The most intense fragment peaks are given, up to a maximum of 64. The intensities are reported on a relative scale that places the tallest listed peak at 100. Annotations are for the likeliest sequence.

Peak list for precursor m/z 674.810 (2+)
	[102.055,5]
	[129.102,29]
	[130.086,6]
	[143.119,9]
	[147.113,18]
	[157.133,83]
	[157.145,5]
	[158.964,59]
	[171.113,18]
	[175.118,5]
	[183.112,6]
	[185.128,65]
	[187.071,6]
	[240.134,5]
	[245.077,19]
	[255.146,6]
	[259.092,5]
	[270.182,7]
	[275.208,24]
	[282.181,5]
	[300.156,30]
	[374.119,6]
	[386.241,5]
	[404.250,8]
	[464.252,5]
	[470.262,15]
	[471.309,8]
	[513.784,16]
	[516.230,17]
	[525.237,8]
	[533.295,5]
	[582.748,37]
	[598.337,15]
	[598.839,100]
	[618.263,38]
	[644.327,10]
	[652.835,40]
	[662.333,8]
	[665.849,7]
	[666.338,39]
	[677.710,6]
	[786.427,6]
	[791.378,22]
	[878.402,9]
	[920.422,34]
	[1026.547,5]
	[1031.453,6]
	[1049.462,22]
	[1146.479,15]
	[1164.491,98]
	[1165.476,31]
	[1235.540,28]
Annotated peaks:
  147.113 y1 +K
  275.208 y2 +K
  404.250 y3 +E
  533.295 y4 +E
  662.333 y5 +E
  791.378 y6 +E
  920.422 y7 +E
  1049.462 y8 +E
  525.237 y8^2
  1164.491 y9 +D
  582.748 y9^2
  1235.540 y10 +A
  618.263 y10^2
  185.128 b2 +LA
  300.156 b3 +D
  129.102 y1-H2O
  130.086 y1-NH3
  386.241 y3-H2O
  644.327 y5-H2O
  1031.453 y8-H2O
  516.230 y8-H2O^2
  1146.479 y9-H2O
  157.133 a2
  187.071 internal AD
  245.077 internal DE
  259.092 internal EE
  374.119 internal DEE
  102.055 imm. E
ID: LADEEEEEEKK (confidence 99%)
PTMs: none; Calculated mass: 1347.6042 Da; Explained intensity: 61%; Bonds covered: 10 of 10; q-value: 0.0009; Observed mass: 1347.605 Da; Residues the ladder does not order: none

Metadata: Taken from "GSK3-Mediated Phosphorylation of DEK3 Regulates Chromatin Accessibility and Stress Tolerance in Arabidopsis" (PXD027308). Taxonomy: Arabidopsis thaliana. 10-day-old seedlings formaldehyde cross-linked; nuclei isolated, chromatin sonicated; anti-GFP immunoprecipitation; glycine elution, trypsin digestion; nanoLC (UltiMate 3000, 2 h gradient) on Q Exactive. Experimental condition: material: seedling nuclei; time: 10 days old; genotype: DEK3 T313D-GFP (phospho-mimic); treatment: GFP immunoprecipitation; extract: anti-GFP pull-down of cross-linked nuclear extract. The proteins were cleaved with trypsin. Peptides were fragmented with HCD and the spectra were recorded on Q Exactive.